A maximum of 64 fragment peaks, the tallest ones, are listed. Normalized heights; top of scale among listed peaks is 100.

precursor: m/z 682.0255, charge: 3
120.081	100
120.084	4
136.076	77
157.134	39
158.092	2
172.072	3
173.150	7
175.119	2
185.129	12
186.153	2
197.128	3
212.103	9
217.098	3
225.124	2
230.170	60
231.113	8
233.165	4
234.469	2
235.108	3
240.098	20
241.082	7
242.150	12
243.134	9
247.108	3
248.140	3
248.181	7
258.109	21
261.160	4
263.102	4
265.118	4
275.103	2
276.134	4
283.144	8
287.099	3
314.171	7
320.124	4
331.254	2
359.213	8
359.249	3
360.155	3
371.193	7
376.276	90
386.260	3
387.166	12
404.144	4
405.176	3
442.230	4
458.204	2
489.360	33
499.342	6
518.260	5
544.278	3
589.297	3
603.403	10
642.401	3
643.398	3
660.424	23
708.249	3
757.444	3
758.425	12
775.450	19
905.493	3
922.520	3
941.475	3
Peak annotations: y(1) +K(tmt) = 376.28 | y(2) +L = 489.36 | y(3) +N = 603.40 | y(4) +G = 660.42 | y(5) +D = 775.45 | y(6) +F = 922.52 | b(2) +AL = 185.13 | b(3) +E = 314.17 | b(4) +Q = 442.23 | b(5) +F = 589.30 | y(1)-NH3 = 359.25 | y(4)-NH3 = 643.40 | y(5)-H2O = 757.44 | y(5)-NH3 = 758.43 | y(6)-NH3 = 905.49 | b(8)-H2O = 941.48 | a(2) = 157.13 | internal GN = 172.07 | internal LE-H2O = 225.12 | internal FL-CO = 233.17 | internal FD-CO = 235.11 | internal EQ-H2O = 240.10 | internal LQ = 242.15 | internal LE = 243.13 | internal QF-CO = 248.14 | internal EQ = 258.11 | internal FL = 261.16 | internal FD = 263.10 | internal QF = 276.13 | internal DGN = 287.10 | internal FDG = 320.12 | internal LEQ = 371.19 | internal EQF-H2O = 387.17 | internal EQF = 405.18 | internal LEQF = 518.26 | F immonium = 120.08 | Y immonium = 136.08 | cleaved tag = 230.17
Peptide: ALEQFLQEYFDGNLK(tmt)
Reliability: 99%
Elemental formula: C92[13C]4H143N20[15N]O28
Protein: Protein disulfide-isomerase A3 (Pdia3, P27773)
Protein's organism: Mus musculus
Measured neutral mass: 2043.055 Da
Residues the ladder does not order: A1-L2, L6-Y9

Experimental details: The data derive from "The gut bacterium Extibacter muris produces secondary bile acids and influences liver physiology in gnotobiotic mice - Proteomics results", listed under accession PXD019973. The sample material stems from Mus musculus. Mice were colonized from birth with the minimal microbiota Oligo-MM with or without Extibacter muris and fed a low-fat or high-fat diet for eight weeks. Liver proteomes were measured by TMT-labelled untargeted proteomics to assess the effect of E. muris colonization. Conditions of this sample: material: liver. Protease: trypsin. Analysis was carried out on Q Exactive HF.